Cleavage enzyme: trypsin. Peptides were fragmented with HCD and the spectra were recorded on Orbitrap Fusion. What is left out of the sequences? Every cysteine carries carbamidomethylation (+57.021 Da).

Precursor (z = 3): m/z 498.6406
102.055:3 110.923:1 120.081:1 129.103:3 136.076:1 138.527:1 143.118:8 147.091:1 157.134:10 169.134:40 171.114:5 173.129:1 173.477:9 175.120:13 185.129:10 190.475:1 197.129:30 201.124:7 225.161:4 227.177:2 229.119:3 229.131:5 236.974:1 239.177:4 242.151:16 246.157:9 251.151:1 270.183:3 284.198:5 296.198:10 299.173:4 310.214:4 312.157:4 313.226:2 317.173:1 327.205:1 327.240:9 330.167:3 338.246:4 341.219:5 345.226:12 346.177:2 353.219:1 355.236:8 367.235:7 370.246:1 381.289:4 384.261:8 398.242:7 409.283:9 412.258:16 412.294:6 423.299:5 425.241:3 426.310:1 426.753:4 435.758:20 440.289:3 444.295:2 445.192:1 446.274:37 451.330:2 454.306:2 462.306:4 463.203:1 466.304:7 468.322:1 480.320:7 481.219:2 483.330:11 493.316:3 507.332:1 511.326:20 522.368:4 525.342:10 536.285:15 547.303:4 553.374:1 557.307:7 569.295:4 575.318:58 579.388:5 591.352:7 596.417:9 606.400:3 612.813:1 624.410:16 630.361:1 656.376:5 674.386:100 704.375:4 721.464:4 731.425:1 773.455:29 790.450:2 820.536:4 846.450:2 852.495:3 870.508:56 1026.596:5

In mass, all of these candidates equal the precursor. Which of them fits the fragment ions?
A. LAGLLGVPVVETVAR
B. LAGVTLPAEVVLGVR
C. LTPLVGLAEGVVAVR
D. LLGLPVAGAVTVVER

A, i.e. LAGLLGVPVVETVAR. Matched ions (b and y): 18 for A, 6 for B, 3 for C and 5 for D.

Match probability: 0.99
Marked peaks: 674.386 y6, 575.318 y5, 870.508 y8, 169.134 internal-VP-CO, 446.274 y4, 197.129 internal-VP, 773.455 y7, 435.758 y8^2, 242.151 b3, 624.410 b7, 175.120 y1, 345.226 y3, 157.134 a2, 525.342 b6, 185.129 b2, 296.198 internal-VPV, 596.417 a7, 327.240 a4, 246.157 y2, 355.236 b4, 143.118 internal-GL-CO, 557.307 y5-H2O, 367.235 internal-LGVP, 201.124 internal-TV, 656.376 y6-H2O, 341.219 internal-GLLG, 171.114 internal-GL, 1026.596 y10, 229.131 y2-NH3, 284.198 internal-GLL, 820.536 b9, 312.157 internal-VET-H2O, 426.753 y8-H2O^2, 721.464 b8, 606.400 b7-H2O, 425.241 internal-PVVE, 270.183 internal-LGV, 852.495 y8-H2O, 229.119 internal-VE, 102.055 immonium E, 330.167 internal-VET, 227.177 internal-LL, 468.322 b5, 507.332 b6-H2O, 353.219 internal-GVPV, 173.129 internal-TV-CO